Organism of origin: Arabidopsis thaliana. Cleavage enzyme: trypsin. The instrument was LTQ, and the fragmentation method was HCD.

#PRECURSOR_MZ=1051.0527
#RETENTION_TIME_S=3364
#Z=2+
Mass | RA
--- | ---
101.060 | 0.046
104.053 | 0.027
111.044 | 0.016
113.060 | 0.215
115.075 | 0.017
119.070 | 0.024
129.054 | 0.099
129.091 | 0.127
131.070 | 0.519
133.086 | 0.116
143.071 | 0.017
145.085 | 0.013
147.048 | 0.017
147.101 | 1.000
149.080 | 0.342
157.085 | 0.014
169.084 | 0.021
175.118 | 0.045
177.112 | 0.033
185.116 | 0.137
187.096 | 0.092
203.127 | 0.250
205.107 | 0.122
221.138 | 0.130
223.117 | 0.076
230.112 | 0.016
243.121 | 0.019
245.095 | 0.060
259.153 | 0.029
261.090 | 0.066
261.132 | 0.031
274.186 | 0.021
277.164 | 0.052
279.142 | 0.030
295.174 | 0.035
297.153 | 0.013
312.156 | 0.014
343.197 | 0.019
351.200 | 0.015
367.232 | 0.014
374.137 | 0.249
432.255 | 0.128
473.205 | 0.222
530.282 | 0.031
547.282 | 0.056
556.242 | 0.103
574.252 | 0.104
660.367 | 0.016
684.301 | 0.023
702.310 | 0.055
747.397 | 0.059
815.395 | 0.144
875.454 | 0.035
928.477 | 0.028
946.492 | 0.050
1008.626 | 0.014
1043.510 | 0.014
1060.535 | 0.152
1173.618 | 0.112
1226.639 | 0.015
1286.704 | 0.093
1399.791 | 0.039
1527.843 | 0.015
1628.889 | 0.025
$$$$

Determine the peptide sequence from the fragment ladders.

Precursor (2+) at m/z 1051.0527: neutral mass 2100.091 Da.

y fragments, read from the C-terminus, starting with one water and one proton (19.018):
y1 175.118: +156.100 = R
y2 274.186: +99.068 = V
y4 432.255: +158.069 = maybe A + S, or G + T; order not shown
y5 547.282: +115.027 = D
y6 660.367: +113.085 = L/I
y7 747.397: +87.030 = S
y8 875.454: +128.057 = Q
y9 946.492: +71.038 = A
y10 1060.535: +114.043 = N
y11 1173.618: +113.083 = L/I
y12 1286.704: +113.086 = L/I
y13 1399.791: +113.087 = L/I
y14 1527.843: +128.052 = Q
y15 1628.889: +101.046 = T
Gap from the last y ion to MH+: 472.21 = an unresolved gap

b ions read from the N-terminal end; the starting point is a proton (1.007):
b2 245.095: +244.088 = maybe D + E, or M(+15.99) + P; order not shown
b3 374.137: +129.042 = E
b4 473.205: +99.068 = V
b5 574.252: +101.047 = T
b6 702.310: +128.058 = Q
b7 815.395: +113.085 = L/I
b8 928.477: +113.082 = L/I
b? 1226.639: +298.162 = an unresolved gap

Result: {244.088}EVTQLLLNAQSLD{158.069}VR, incomplete where a mass is shown. L is written for L/I.

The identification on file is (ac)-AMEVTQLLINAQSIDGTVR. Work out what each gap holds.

244.088: (ac)-AM, 244.088 by calculation
158.069: GT, 158.069 by calculation
Its calculated mass is 2100.089 Da, and the precursor gives 2100.091.

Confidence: 99%
Fragment matches:
y1	175.118
y2	274.186
y4	432.255
y5	547.282
y6	660.367
y7	747.397
y8	875.454
y9	946.492
y10	1060.535
y11	1173.618
y12	1286.704
y13	1399.791
y14	1527.843
y15	1628.889
b2	245.095
b3	374.137
b4	473.205
b5	574.252
b6	702.310
b7	815.395
b8	928.477
b11	1226.639
y10-NH3	1043.510
b5-H2O	556.242
b6-H2O	684.301
TQL internal	343.197
immonium M	104.053